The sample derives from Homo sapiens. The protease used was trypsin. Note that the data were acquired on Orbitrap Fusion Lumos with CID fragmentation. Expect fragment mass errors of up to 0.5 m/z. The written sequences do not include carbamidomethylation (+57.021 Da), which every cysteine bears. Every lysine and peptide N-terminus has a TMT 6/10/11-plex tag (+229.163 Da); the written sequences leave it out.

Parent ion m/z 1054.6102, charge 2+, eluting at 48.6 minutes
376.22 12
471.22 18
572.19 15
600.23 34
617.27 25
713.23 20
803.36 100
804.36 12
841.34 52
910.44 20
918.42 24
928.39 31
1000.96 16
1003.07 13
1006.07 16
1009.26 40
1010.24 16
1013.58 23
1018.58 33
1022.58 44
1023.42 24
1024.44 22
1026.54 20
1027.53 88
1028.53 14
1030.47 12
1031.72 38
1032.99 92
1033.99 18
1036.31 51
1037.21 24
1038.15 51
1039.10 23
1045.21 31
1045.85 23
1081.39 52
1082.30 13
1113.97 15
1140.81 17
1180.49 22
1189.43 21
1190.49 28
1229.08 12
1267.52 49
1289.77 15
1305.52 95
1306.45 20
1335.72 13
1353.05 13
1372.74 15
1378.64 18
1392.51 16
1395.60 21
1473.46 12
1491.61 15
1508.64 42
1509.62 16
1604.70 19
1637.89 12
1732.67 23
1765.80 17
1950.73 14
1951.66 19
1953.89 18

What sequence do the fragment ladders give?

In neutral form, the 2+ precursor at m/z 1054.6102 has a mass of 2107.206 Da.

y ladder (C-terminus first), start = water + proton (19.018):
y1 376.22: +357.20 = K(+229.16)
y3 617.27: +241.05 = a gap that fits L/I + Q (order open)
y ion 803.36: +186.09 = a gap that fits W, or A + D, or E + G, or S + V (order open)
y ion 918.42: +115.06 = D
y ion 1081.39: +162.97 = Y
y ion 1180.49: +99.10 = V
y ion 1267.52: +87.03 = S
y ion 1395.60: +128.08 = Q
y ion 1508.64: +113.04 = L/I
y ion 1637.89: +129.25 = E
y ion 1765.80: +127.91 = Q
Last y ion to whole peptide (MH+): 342.41 = L/I with the terminal +229.16

b ladder, starting at 1.007 for a proton, read from the N-terminus:
b2 471.22: +470.21 = a gap that fits L/I + Q, after taking off the terminal +229.16 (order open)
b3 600.23: +129.01 = E
b4 713.23: +113.00 = L/I
b5 841.34: +128.11 = Q
b6 928.39: +87.05 = S
b7 1027.53: +99.14 = V
b8 1190.49: +162.96 = Y
b9 1305.52: +115.03 = D
b10 1392.51: +86.99 = S
b11 1491.61: +99.10 = V
b12 1604.70: +113.09 = L/I
b13 1732.67: +127.97 = Q
What is left from the last b ion to MH+ less water: 357.53 = K(+229.16)

The peptide comes out as LQELQSVYDSVLQK, calculated mass 2107.193 Da. Caveat: nothing in these steps tells L from I.

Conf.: 99%
Matched peaks:
y1 376.22
y3 617.27
y5 803.36
y6 918.42
y7 1081.39
y8 1180.49
y9 1267.52
y10 1395.60
y11 1508.64
y12 1637.89
y13 1765.80
b2 471.22
b3 600.23
b4 713.23
b5 841.34
b6 928.39
b7 1027.53
b8 1190.49
b9 1305.52
b10 1392.51
b11 1491.61
b12 1604.70
b13 1732.67
y10-NH3 1378.64
b6-H2O 910.44
a3 572.19
p-H2O 2+ 1045.21
y5 13C 804.36
b7 13C 1028.53
y7 13C 1082.30
b9 13C 1306.45
y11 13C 1509.62